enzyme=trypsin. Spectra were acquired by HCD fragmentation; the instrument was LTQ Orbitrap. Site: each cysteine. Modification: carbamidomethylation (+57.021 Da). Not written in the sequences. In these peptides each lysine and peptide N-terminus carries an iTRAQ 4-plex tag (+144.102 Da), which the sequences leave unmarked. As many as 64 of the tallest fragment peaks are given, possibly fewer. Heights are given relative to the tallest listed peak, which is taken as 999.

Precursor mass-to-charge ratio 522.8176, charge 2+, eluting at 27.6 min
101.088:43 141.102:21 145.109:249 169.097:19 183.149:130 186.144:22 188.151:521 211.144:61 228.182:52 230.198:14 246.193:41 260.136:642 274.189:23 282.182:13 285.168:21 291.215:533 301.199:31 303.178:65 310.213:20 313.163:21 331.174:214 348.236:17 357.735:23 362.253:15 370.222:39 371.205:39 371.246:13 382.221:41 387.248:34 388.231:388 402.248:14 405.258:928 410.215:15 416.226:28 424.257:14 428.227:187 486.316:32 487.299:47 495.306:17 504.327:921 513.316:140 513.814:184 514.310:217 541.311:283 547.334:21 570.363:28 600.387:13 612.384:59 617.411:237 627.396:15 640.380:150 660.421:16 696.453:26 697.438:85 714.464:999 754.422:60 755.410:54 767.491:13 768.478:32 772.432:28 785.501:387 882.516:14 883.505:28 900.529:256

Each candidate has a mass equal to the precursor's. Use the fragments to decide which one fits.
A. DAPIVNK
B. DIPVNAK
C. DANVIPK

Pick A, DAPIVNK. Series b and y, matched ions: 13 for A, 5 for B and 7 for C.

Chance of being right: 0.99
Peak annotations: 141.102 int AP-CO, 145.109 intact tag, 169.097 int AP, 183.149 int PI-CO, 211.144 int PI, 260.136 b_1, 274.189 y_1-NH3, 282.182 int API, 291.215 y_1, 303.178 a_2, 310.213 int PIV, 313.163 b_2-H2O, 331.174 b_2, 357.735 y_5²⁺, 387.248 y_2-H2O, 388.231 y_2-NH3, 405.258 y_2, 410.215 b_3-H2O, 424.257 int PIVN, 428.227 b_3, 486.316 y_3-H2O, 487.299 y_3-NH3, 504.327 y_3, 513.316 a_4, 513.814 p-H2O²⁺, 514.310 p-NH3²⁺, 541.311 b_4, 600.387 y_4-NH3, 612.384 a_5, 617.411 y_4, 640.380 b_5, 697.438 y_5-NH3, 714.464 y_5, 754.422 b_6, 768.478 y_6-NH3, 785.501 y_6